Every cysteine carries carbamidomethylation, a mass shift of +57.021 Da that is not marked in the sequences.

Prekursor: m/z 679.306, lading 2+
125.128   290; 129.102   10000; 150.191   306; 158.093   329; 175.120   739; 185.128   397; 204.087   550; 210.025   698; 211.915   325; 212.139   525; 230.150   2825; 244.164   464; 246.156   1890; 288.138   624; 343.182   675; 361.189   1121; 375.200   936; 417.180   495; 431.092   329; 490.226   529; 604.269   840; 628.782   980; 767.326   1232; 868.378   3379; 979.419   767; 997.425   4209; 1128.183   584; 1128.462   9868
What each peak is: 175.120 y1 | 246.156 y2 | 375.200 y3 | 604.269 y5 | 767.326 y6 | 997.425 y8 | 1128.462 y9 | 628.782 y10++ | 230.150 b2 | 361.189 b3 | 490.226 b4 | 868.378 b7 | 158.093 y1-NH3 | 979.419 y8-H2O | 212.139 b2-H2O | 343.182 b3-H2O
Possible identities:
1. TKMETYNDEAR 0.99
PTMs: none | Elemental formula: C55H88N16O22S | Calculated mass: 1356.5980 Da | Bonds covered: 10 of 10 | Order not fixed by the main ion series: none

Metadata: Protease: trypsin. Fragment spectra were generated by HCD and measured on Q Exactive.